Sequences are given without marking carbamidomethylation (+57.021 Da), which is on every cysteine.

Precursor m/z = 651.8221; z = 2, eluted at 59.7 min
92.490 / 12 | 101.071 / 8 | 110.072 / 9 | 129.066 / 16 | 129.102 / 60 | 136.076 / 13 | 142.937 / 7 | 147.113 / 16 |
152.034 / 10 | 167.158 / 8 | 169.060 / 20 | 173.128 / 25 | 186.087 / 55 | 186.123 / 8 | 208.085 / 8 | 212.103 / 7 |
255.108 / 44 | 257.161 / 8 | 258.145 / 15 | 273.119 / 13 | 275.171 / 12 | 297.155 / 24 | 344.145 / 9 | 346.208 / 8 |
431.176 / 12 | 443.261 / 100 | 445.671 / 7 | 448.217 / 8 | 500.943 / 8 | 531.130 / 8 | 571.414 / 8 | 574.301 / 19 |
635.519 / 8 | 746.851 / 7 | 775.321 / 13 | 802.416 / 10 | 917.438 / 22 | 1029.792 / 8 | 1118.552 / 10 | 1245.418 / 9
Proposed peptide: GQSIDDIMPAQK (prob. 0.99)
Modified residues: none | Formula: C54H91N15O20S | Mass error: +0.8 ppm | Share of listed intensity explained: 68% | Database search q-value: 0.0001 | Species: Sparus aurata | Order taken from the database: G1-Q2, D6-I7
Peak identities:
92.490 / 12 none | 101.071 / 8 imm. Q | 110.072 / 9 none | 129.066 / 16 none | 129.102 / 60 y1-H2O | 136.076 / 13 none | 142.937 / 7 none | 147.113 / 16 y1 |
152.034 / 10 none | 167.158 / 8 none | 169.060 / 20 b2-NH3 | 173.128 / 25 none | 186.087 / 55 b2 | 186.123 / 8 none | 208.085 / 8 none | 212.103 / 7 none |
255.108 / 44 b3-H2O | 257.161 / 8 y2-H2O | 258.145 / 15 y2-NH3 | 273.119 / 13 b3 | 275.171 / 12 y2 | 297.155 / 24 internal PAQ | 344.145 / 9 internal IDD | 346.208 / 8 y3 |
431.176 / 12 internal SIDD | 443.261 / 100 y4 | 445.671 / 7 none | 448.217 / 8 none | 500.943 / 8 none | 531.130 / 8 none | 571.414 / 8 none | 574.301 / 19 y5 |
635.519 / 8 none | 746.851 / 7 none | 775.321 / 13 none | 802.416 / 10 y7 | 917.438 / 22 y8 | 1029.792 / 8 none | 1118.552 / 10 none | 1245.418 / 9 none

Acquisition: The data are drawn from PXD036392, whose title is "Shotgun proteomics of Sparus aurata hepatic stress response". The biological material was derived from Sparus aurata. Sample conditions: material: liver; trial: overcrowding; time: 54 days. Protease for the digest: trypsin. Spectra were acquired on Q Exactive.